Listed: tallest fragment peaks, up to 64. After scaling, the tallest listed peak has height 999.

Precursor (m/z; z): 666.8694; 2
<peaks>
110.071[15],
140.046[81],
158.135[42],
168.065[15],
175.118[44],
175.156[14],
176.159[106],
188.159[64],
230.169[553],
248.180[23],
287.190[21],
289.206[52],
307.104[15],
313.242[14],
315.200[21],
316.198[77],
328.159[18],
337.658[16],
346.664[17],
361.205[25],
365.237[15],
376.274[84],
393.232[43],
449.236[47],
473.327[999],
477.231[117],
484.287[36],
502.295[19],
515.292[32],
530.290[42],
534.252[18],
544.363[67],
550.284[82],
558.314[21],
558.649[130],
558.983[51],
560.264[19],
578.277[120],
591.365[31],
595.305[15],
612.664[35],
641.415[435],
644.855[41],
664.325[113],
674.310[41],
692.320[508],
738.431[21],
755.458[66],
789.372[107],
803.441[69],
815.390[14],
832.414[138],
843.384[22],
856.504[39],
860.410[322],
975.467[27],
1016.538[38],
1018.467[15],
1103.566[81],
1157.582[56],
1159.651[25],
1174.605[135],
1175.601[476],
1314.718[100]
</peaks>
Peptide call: [TMT6plex]-SC[Carbamidomethyl]TNPAPK[TMT6plex] (0.99)
Mods: a TMT 6/10/11-plex tag on the N-terminus, carbamidomethylation on C2 and a TMT 6/10/11-plex tag on K8; Formula: C51[13C]8H99N13[15N]2O17S; Bond coverage: 7 of 7; Protein: Uncharacterized protein (NEMVEDRAFT_v1g39497, A7RET0); Residues: 84-91; Species: Nematostella vectensis; Observed mass: 1331.724 Da; Stretches of unproven order: none
Peak assignments:
473.327  y2
230.169  intact tag
692.320  b4
641.415  y4
860.410  b6
832.414  a6
578.277  b3
477.231  b2
664.325  a4
789.372  b5
376.274  y1
550.284  a3
544.363  y3
755.458  y5
289.206  a1
449.236  a2
674.310  b4-H2O
856.504  y6
1016.538  y7
843.384  b6-NH3
738.431  y5-NH3
560.264  b3-H2O

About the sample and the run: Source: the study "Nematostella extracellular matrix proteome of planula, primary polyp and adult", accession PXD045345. The sample was taken from Nematostella vectensis. The sample was digested using trypsin. Mass spectrometer used: Q Exactive.